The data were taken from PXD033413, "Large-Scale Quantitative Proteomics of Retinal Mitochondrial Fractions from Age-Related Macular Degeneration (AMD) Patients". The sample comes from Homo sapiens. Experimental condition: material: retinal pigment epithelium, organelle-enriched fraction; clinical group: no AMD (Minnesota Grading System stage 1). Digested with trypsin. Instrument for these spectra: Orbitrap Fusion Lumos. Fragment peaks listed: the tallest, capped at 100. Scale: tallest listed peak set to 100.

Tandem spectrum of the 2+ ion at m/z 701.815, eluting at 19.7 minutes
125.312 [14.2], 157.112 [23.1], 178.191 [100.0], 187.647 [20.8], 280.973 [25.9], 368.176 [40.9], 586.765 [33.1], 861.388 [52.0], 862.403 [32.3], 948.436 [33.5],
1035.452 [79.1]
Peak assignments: b3 368.18 | y12++ 586.77 | y9 861.39 | y10 948.44 | y11 1035.45
Shortlist:
1) VMHSSPSSPSSDGK | high
Mods: none | Chemical formula: C56H91N17O23S | Theoretical neutral mass: 1401.6194 Da | Matched intensity: 52%